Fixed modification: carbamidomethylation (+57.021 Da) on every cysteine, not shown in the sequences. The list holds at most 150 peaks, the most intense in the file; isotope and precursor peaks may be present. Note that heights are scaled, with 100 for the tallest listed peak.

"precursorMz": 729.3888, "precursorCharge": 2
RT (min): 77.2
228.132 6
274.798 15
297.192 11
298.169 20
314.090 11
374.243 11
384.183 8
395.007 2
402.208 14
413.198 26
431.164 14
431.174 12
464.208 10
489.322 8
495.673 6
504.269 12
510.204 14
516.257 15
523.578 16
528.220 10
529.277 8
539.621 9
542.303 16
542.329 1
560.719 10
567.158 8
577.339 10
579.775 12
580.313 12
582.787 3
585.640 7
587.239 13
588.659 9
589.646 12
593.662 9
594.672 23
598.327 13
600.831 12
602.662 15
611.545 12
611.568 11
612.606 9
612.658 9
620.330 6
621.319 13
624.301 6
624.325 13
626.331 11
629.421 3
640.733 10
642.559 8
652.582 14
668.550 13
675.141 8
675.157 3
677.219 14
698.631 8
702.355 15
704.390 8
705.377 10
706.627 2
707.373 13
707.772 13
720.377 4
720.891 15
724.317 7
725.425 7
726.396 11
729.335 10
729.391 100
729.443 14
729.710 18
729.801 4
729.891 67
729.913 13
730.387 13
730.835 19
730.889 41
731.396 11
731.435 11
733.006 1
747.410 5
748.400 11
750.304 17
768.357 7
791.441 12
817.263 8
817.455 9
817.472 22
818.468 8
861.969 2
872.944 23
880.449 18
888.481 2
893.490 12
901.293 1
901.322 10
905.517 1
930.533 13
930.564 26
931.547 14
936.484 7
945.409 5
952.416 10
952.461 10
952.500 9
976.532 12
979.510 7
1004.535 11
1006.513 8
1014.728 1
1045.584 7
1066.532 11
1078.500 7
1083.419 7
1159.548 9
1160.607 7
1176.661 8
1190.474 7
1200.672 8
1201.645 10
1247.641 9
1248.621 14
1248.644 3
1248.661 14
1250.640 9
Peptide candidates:
1. PLSDDLLESLLSR (prob. 85%)
2. something unlisted (prob. 15%)
Modified residues: none | Explained intensity: 16% | Neutral mass: 1456.763 Da | Termini: one end was not made by the enzyme | Order taken from the database: P1-L2, E8-R13
Explained peaks: b(4) 413.198, y(11)++ 624.325, y(6) 704.390, precursor++ 729.391, y(7) 817.472, y(8) 930.564, b(9)-H2O 952.461, y(9) 1045.584, y(10) 1160.607, y(11) 1247.641, y(11) iso1 1248.644

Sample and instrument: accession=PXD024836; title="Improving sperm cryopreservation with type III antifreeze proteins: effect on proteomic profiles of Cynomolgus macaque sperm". Recorded for this sample: organism: Macaca fascicularis; material: sperm. Protease: trypsin. Mass spectrometer used: timsTOF Pro.